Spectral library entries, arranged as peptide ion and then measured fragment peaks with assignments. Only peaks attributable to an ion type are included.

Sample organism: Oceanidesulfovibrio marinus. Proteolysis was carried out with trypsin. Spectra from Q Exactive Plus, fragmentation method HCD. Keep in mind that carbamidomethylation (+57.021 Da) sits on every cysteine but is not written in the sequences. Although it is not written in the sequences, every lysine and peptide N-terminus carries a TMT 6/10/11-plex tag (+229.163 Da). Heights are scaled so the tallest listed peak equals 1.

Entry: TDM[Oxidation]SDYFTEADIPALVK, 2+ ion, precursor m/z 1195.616
169.097  0.03 "PA internal"
230.170  0.20 "cleaved tag"
282.181  0.04 "IPA internal"
303.222  0.02 "a1"
331.217  0.07 "b1"
376.275  0.53 "y1"
381.248  0.02 "PALV internal"
417.161  0.02 "TEAD internal"
418.249  0.05 "a2"
446.244  0.25 "b2"
475.343  0.16 "y2"
529.282  0.03 "b3-CH4SO"
588.427  0.11 "y3"
593.276  0.02 "b3"
659.462  0.02 "y4"
680.312  0.02 "b4"
731.340  0.19 "b5-CH4SO"
756.517  0.67 "y5"
795.338  0.14 "b5"
869.601  0.29 "y6"
894.400  0.05 "b6-CH4SO"
958.404  0.06 "b6"
984.626  0.05 "y7"
1041.467  0.04 "b7-CH4SO"
1055.661  0.08 "y8"
1105.465  0.05 "b7"
1163.615  1.00 "p-CH4SO^2"
1184.708  0.04 "y9"
1186.608  0.07 "p-H2O^2"
1206.515  0.02 "b8"
1271.564  0.05 "b9-CH4SO"
1285.761  0.05 "y10"
1335.565  0.04 "b9"
1342.596  0.02 "b10-CH4SO"
1432.821  0.04 "y11"
1457.624  0.13 "b11-CH4SO"
1521.621  0.12 "b11"
1570.716  0.09 "b12-CH4SO"
1595.887  0.07 "y12"
1634.710  0.11 "b12"
Estimated probability: 99%